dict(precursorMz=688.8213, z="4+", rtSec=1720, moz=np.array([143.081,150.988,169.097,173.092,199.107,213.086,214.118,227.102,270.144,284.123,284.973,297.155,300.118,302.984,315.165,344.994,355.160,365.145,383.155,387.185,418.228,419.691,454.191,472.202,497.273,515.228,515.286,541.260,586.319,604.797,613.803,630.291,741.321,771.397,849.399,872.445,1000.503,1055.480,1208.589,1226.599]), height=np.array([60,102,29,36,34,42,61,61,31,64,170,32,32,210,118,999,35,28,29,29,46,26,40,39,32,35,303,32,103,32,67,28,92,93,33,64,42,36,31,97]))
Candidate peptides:
1) AAATPEPAM(+15.99)AQPDSTAPEGATGQAPPSSK, strong
Mass error: -3.5 ppm
Backbone bonds with an ion: 12 of 28
Protein match: CaM kinase-like vesicle-associated protein (CAMKV, Q8NCB2)
Location: 456-484
Observed mass: 2751.256 Da
Order not shown by the fragments: P5-E6, P7-Q11, P12-A16, P17-E18, G19-A20, G22-Q23, P26-K29
Marked peaks: b2 143.081, b3 214.118, internal-ATP 270.144, internal-PEG 284.123, b4-18 297.155, internal-PDS 300.118, b4 315.165, internal-APEG 355.160, y4 418.228, internal-PDSTA 472.202, y5-18 497.273, internal-PAM(+15.99)AQ 515.228, y5 515.286, b6 541.260, y6 586.319, y13-18^2 604.797, y13^2 613.803, y8 771.397, y18^2 849.399, y9 872.445, y11 1000.503, b11 1055.480, y13-18 1208.589, y13 1226.599

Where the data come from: The material is from Homo sapiens. Digest: trypsin. Fragmentation was carried out by HCD.